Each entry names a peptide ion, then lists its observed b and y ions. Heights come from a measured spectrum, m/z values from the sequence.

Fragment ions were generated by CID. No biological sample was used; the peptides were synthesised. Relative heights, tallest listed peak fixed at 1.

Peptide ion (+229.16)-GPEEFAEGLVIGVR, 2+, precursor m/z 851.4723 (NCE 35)
274.1874 / 0.01 y2
287.1917 / 0.12 b1
331.2088 / 0.06 y3
384.2444 / 0.03 b2
421.7584 / 0.01 y8++
444.2929 / 0.10 y4
513.2870 / 0.42 b3
530.8111 / 0.01 y10++
543.3613 / 0.09 y5
642.3297 / 0.58 b4
656.4454 / 0.04 y6
708.3801 / 0.02 y13++
713.4669 / 1.00 y7
789.3980 / 0.39 b5
860.4351 / 0.24 b6
913.5466 / 0.35 y9
989.4777 / 0.72 b7
1046.4993 / 0.51 b8
1060.6150 / 0.71 y10
1159.5833 / 0.49 b9
1189.6576 / 0.50 y11
1258.6517 / 0.50 b10
1318.7002 / 0.03 y12
1371.7357 / 0.23 b11
1415.7529 / 0.45 y13
1428.7572 / 0.13 b12
1527.8257 / 0.22 b13

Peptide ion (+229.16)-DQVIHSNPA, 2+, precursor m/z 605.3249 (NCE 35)
187.1077 / 0.06 y2
301.1506 / 0.03 y3
345.1971 / 0.03 b1
388.1827 / 0.01 y4
411.7372 / 0.18 b5++
455.2532 / 0.07 b6++
473.2557 / 0.01 b2
512.2747 / 1.00 b7++
525.2416 / 0.08 y5
560.8011 / 0.16 b8++
572.3242 / 0.07 b3
638.3256 / 0.02 y6
685.4082 / 0.21 b4
822.4671 / 0.13 b5
865.4526 / 0.01 y8
909.4991 / 0.08 b6
1023.5421 / 0.09 b7

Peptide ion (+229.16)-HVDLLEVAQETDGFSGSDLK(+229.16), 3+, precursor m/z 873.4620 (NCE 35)
346.2130 / 0.02 y4++
347.7079 / 0.02 b4++
374.7238 / 0.02 y5++
376.2757 / 0.42 y1
404.2499 / 0.03 b5++
466.2975 / 0.03 b2
468.7712 / 0.19 b6++
489.3598 / 0.20 y2
491.7740 / 0.04 y7++
518.3054 / 0.25 b7++
520.2847 / 0.02 y8++
553.8240 / 0.13 b8++
577.7982 / 0.02 y9++
581.3245 / 0.07 b3
604.3867 / 0.21 y3
617.8533 / 0.14 b9++
628.3220 / 0.07 y10++
682.3746 / 0.36 b10++
691.4188 / 0.26 y4
692.8433 / 0.15 y11++
694.4086 / 0.07 b4
732.8984 / 0.25 b11++
748.4402 / 0.66 y5
756.8726 / 0.08 y12++
790.4119 / 0.68 b12++
792.3912 / 0.11 y13++
807.4926 / 0.17 b5
818.9226 / 0.42 b13++
835.4723 / 0.89 y6
841.9254 / 0.24 y14++
892.4568 / 0.51 b14++
906.4467 / 0.06 y15++
936.5352 / 1.00 b6
962.9887 / 0.03 y16++
964.4836 / 0.24 b16++
982.5406 / 0.15 y7
1007.9996 / 0.33 b17++
1019.5307 / 0.02 y17++
1035.6036 / 0.25 b7
1039.5621 / 0.36 y8
1065.5131 / 0.46 b18++
1077.0442 / 0.02 y18++
1106.6407 / 0.18 b8
1122.0551 / 0.99 b19++
1126.5784 / 0.02 y19++
1154.5891 / 0.17 y9
1234.6993 / 0.09 b9
1255.6367 / 0.20 y10
1363.7419 / 0.08 b10
1384.6793 / 0.06 y11
1464.7896 / 0.01 b11
1512.7379 / 0.03 y12
1579.8165 / 0.02 b12
1583.7750 / 0.01 y13

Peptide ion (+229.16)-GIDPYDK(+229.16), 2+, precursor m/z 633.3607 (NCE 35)
287.1917 / 0.03 b1
376.2757 / 0.27 y1
400.2757 / 0.05 b2
491.3027 / 0.03 y2
515.3027 / 1.00 b3
612.3555 / 0.25 b4
654.3660 / 0.01 y3
751.4188 / 0.93 y4
775.4188 / 0.02 b5
866.4457 / 0.04 y5
890.4457 / 0.22 b6

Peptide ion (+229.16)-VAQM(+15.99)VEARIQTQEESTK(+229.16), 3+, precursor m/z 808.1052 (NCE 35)
564.3555 / 0.25 y3
693.3980 / 0.12 y4
760.4175 / 1.00 y11++
903.4807 / 0.25 b6
929.9802 / 0.12 b14++
1047.5386 / 0.25 y16++

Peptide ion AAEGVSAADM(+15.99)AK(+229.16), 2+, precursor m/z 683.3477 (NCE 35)
272.1241 / 0.04 b3
329.1456 / 0.06 b4
376.2757 / 0.65 y1
426.2284 / 0.02 y6++
428.2140 / 0.27 b5
447.3128 / 0.27 y2
469.7444 / 0.19 y7++
515.2460 / 0.15 b6
519.2786 / 0.05 y8++
547.7893 / 0.29 y9++
586.2831 / 0.19 b7
594.3483 / 0.26 y3
612.3106 / 0.40 y10++
647.8292 / 0.13 y11++
657.3203 / 0.35 b8
709.3752 / 0.54 y4
772.3472 / 0.13 b9
780.4123 / 0.69 y5
851.4494 / 0.36 y6
919.3826 / 0.14 b10
938.4814 / 1.00 y7
990.4197 / 0.34 b11
1037.5498 / 0.03 y8
1094.5713 / 0.05 y9

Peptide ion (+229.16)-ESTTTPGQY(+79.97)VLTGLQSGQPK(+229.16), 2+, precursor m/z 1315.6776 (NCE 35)
376.2757 / 0.04 y1
446.2448 / 0.03 b2
473.3285 / 0.34 y2
547.2925 / 0.10 b3
601.3871 / 0.04 y3
629.3718 / 0.02 y10++
648.3402 / 0.15 b4
658.4086 / 0.07 y4
745.4406 / 0.07 y5
749.3879 / 0.45 b5
846.4406 / 0.04 b6
873.4991 / 0.17 y6
892.9609 / 0.03 y14++
903.4621 / 0.09 b7
941.4873 / 0.05 y15++
986.5832 / 0.07 y7
992.0111 / 0.04 y16++
1031.5206 / 0.16 b8
1042.5349 / 0.06 y17++
1043.6046 / 0.33 y8
1093.0588 / 0.07 y18++
1136.5748 / 0.04 y19++
1144.6523 / 0.30 y9
1257.7365 / 1.00 y10
1274.5503 / 0.13 b9
1356.8048 / 0.10 y11
1373.6188 / 0.13 b10
1486.7028 / 0.13 b11
1587.7505 / 0.02 b12
1599.8345 / 0.06 y12
1727.8931 / 0.04 y13
1757.8560 / 0.09 b14
1784.9146 / 0.15 y14
1881.9673 / 0.38 y15
1885.9146 / 0.05 b15
1972.9467 / 0.01 b16
1983.0150 / 0.02 y16

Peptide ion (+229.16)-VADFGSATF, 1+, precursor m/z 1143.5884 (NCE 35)
329.2386 / 0.04 b1
400.2757 / 0.12 b2
515.3027 / 0.89 b3
629.2930 / 0.02 y6
662.3711 / 0.27 b4
719.3926 / 0.23 b5
806.4246 / 0.47 b6
815.3570 / 0.08 y8
877.4617 / 0.69 b7
978.5094 / 1.00 b8

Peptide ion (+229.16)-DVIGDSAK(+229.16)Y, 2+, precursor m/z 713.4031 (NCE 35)
345.1971 / 0.31 b1
444.2656 / 0.32 b2
539.3391 / 0.09 y2
557.3496 / 0.28 b3
610.3762 / 0.06 y3
614.3711 / 0.09 b4
622.8661 / 0.44 b8++
697.4082 / 1.00 y4
729.3980 / 0.86 b5
812.4351 / 0.10 y5
816.4301 / 0.06 b6
869.4566 / 0.51 y6
887.4672 / 0.07 b7
982.5406 / 0.36 y7
1081.6091 / 0.19 y8

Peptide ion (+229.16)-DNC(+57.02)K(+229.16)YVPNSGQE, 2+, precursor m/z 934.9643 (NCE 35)
345.1971 / 0.06 b1
420.1725 / 0.02 y4
459.2401 / 0.02 b2
534.2155 / 0.01 y5
619.2708 / 0.02 b3
619.8338 / 0.31 b6++
631.2682 / 0.51 y6
668.3602 / 0.03 b7++
725.3817 / 0.19 b8++
730.3366 / 0.06 y7
762.8693 / 0.02 y11++
768.8977 / 0.11 b9++
797.4084 / 0.11 b10++
861.4377 / 0.48 b11++
976.5286 / 0.06 b4
1139.5919 / 0.28 b5
1238.6604 / 1.00 b6
1250.6578 / 0.01 y9
1449.7561 / 0.01 b8
1524.7314 / 0.07 y11

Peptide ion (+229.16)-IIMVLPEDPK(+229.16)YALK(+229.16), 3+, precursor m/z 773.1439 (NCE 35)
343.2543 / 0.02 b1
376.2757 / 0.02 y1
456.3383 / 0.02 b2
489.3598 / 0.01 y2
560.3969 / 0.01 y3
587.3788 / 0.04 b3
589.3891 / 1.00 y6++
646.9026 / 0.02 y7++
686.4473 / 0.08 b4
723.4603 / 0.02 y4
759.9503 / 0.04 y9++
799.5313 / 0.11 b5
816.4922 / 0.04 y10++
866.0265 / 0.03 y11++
915.0360 / 0.01 b12++
931.5467 / 0.05 y12++
971.5780 / 0.01 b13++
988.0887 / 0.06 y13++
1025.6267 / 0.01 b7
1080.7181 / 0.03 y5
1140.6536 / 0.27 b8
1177.7709 / 0.01 y6